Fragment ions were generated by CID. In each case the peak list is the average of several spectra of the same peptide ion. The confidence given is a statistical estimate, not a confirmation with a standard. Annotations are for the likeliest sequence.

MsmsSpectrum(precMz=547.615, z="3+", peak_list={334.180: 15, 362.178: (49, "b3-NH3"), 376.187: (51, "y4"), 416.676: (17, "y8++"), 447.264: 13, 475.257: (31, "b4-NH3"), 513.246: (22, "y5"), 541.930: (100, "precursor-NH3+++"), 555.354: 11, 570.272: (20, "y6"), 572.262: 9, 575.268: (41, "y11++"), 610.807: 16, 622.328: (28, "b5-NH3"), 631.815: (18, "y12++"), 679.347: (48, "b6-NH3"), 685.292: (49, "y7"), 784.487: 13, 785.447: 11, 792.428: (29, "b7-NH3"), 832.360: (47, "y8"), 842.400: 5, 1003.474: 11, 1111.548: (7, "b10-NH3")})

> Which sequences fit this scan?
1. QIHLFGIFDGHGGSR [0.99]

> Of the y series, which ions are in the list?
y4, y5, y6, y7, y8, y11 and y12.

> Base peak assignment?
The ion precursor-NH3+++ accounts for m/z 541.930: the whole peptide after loss of ammonia.

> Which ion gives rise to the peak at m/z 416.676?
The identity of the m/z 416.676 peak is y8++: the last 8 residues (FDGHGGSR), charge 2+.